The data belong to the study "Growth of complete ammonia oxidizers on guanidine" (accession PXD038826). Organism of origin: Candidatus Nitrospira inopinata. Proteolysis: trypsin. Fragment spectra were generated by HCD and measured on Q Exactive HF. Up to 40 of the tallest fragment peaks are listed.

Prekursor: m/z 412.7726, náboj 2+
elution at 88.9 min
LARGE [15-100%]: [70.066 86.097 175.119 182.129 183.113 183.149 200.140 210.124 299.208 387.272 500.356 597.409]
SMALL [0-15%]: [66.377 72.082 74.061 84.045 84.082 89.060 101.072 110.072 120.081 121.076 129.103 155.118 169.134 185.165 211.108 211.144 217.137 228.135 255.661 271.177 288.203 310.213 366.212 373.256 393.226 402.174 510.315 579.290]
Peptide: QVPLVIR
Assignment confidence: confident, 98%
Calculated monoisotopic mass: 823.5280 Da | Mass error: +3.2 ppm | Share of listed intensity explained: 69% | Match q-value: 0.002 | Protein: Plastocyanin-like domain-containing protein (NITINOP_0723, A0A0S4KVS0) | Protein positions: 745-751
Ion assignments:
* 70.066 = imm. P
* 72.082 = imm. V
* 84.045 = imm. Q-NH3
* 86.097 = imm. L/I
* 101.072 = a1
* 175.119 = y1
* 183.149 = internal-PL-CO
* 200.140 = a2
* 210.124 = b2-H2O
* 211.108 = b2-NH3
* 211.144 = internal-PL
* 228.135 = b2
* 271.177 = y2-NH3
* 288.203 = y2
* 299.208 = y5^2
* 310.213 = internal-VPL
* 387.272 = y3
* 500.356 = y4
* 597.409 = y5